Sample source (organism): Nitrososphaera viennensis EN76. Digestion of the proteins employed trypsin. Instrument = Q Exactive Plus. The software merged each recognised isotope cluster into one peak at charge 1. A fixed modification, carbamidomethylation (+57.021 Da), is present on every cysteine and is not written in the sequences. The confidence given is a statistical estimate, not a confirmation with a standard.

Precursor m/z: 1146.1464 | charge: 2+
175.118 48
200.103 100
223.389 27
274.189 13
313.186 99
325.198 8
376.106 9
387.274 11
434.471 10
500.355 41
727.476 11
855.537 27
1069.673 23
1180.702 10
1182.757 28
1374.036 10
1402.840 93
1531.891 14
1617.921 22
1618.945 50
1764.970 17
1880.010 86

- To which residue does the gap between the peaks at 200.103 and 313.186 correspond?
  The interval measures 113.083 and matches leucine or isoleucine (L/I), residue mass 113.084.

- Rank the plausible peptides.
  AQLVDFSQGYLTLQQVLLVR (99%)

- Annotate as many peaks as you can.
  y1 (175.118), b2 (200.103), y2 (274.189), b3 (313.186), y3 (387.274), y4 (500.355), y6 (727.476), y7 (855.537), y9 (1069.673), y10 (1182.757), y12 (1402.840), y14 (1617.921), y15 (1764.970), y16 (1880.010)

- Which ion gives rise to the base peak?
  That peak, m/z 200.103, is b2: the first 2 residues (AQ), charge 1+.

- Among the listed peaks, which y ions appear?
  y1, y2, y3, y4, y6, y7, y9, y10, y12, y14, y15 and y16.